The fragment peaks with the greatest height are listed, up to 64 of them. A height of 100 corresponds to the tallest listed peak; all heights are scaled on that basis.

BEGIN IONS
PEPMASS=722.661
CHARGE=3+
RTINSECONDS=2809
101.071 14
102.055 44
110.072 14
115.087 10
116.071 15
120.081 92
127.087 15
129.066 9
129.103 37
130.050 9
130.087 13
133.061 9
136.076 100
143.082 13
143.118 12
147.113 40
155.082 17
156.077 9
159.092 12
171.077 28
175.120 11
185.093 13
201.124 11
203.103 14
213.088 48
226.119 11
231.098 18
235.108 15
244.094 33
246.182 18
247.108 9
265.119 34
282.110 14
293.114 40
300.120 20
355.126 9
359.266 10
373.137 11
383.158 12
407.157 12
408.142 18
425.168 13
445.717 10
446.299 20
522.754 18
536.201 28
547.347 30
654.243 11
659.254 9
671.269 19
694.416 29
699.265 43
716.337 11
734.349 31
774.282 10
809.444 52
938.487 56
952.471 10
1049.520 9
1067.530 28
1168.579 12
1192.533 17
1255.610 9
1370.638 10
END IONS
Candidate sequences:
1. YEDQYPDSTEEDFTSLVK (0.90)
Mods: none | Formula: C95H136N20O38 | Bond coverage: 16 of 17 | Order taken from the database: Y1-E2
Explained peaks:
101.071  Q immonium
102.055  E immonium
120.081  F immonium
129.103  y1-H2O
130.087  y1-NH3
136.076  Y immonium
147.113  y1
185.093  int. PD-CO
201.124  int. SL
203.103  int. TE-CO
213.088  int. PD
231.098  int. TE
244.094  int. DQ
246.182  y2
265.119  a2
282.110  int. PDS-H2O
293.114  b2
300.120  int. PDS
355.126  int. EDQ-H2O
359.266  y3
373.137  int. EDQ
407.157  int. DQY
408.142  b3
446.299  y4
536.201  b4
547.347  y5
659.254  int. PDSTEE
671.269  a5
694.416  y6
699.265  b5
734.349  y13 2+
809.444  y7
938.487  y8
1049.520  y9-H2O
1067.530  y9
1168.579  y10
1255.610  y11
1370.638  y12

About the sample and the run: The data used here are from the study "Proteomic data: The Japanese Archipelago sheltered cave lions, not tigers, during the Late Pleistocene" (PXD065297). Sample conditions: organism: Panthera tigris; material: bone; setting: modern museum specimen; extract: ammonium bicarbonate extraction, trypsin digestion. The enzyme used for digestion was trypsin. Instrument: Orbitrap Exploris 480; fragmentation: HCD.